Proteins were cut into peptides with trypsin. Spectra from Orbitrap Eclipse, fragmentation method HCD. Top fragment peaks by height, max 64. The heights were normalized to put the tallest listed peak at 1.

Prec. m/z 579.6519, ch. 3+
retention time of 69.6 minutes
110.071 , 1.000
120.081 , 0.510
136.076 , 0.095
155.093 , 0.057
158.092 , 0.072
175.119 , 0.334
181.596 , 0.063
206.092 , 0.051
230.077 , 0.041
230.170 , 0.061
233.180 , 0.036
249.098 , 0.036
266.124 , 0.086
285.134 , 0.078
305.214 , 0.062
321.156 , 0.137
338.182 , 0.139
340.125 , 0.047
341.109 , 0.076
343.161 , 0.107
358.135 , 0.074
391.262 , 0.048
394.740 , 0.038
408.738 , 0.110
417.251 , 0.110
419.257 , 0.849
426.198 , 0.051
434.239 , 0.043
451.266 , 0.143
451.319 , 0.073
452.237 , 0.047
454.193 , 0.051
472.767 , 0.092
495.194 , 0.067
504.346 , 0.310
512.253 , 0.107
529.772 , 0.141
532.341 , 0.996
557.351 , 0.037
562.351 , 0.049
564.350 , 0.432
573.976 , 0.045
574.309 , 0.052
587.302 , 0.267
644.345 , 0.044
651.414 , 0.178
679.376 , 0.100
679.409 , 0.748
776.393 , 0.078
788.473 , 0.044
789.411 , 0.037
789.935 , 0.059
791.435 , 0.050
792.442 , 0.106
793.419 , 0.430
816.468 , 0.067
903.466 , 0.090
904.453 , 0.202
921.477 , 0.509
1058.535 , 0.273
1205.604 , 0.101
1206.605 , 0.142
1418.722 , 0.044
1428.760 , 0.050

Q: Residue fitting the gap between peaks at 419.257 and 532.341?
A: A gap of 113.084 fits leucine or isoleucine (L/I), residue mass 113.084.

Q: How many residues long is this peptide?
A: Peptide length = 11 residues.

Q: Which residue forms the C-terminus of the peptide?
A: Arginine, i.e. R.

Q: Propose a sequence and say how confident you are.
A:
  [+304.2071]-NIFHQNDIIYR: very strong, 99%

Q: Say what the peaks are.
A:
| m/z | ion |
|---|---|
| 175.119 | y(1) |
| 338.182 | y(2) |
| 451.266 | y(3) |
| 564.350 | y(4) |
| 679.376 | y(5) |
| 793.419 | y(6) |
| 921.477 | y(7) |
| 1058.535 | y(8) |
| 529.772 | y(8) 2+ |
| 1205.604 | y(9) |
| 419.257 | b(1) |
| 532.341 | b(2) |
| 679.409 | b(3) |
| 816.468 | b(4) |
| 408.738 | b(4) 2+ |
| 472.767 | b(5) 2+ |
| 587.302 | b(7) 2+ |
| 158.092 | y(1)-NH3 |
| 321.156 | y(2)-NH3 |
| 434.239 | y(3)-NH3 |
| 776.393 | y(6)-NH3 |
| 903.466 | y(7)-H2O |
| 904.453 | y(7)-NH3 |
| 452.237 | y(7)-H2O 2+ |
| 391.262 | a(1) |
| 504.346 | a(2) |
| 651.414 | a(3) |
| 788.473 | a(4) |
| 573.976 | prec-NH3 3+ |
| 230.077 | int. ND |
| 266.124 | int. HQ |
| 285.134 | int. FH |
| 343.161 | int. NDI |
| 358.135 | int. QND |
| 495.194 | int. HQND |
| 110.071 | imm. H |
| 120.081 | imm. F |
| 136.076 | imm. Y |
| 305.214 | intact tag |
| 574.309 | prec-NH3 3+ isotope |
| 1206.605 | y(9) isotope |

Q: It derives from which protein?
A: Cytochrome P450 4A12A (Cyp4a12a, Q91WL5), residues 232 to 242; it is shared, with other genes numbering 1.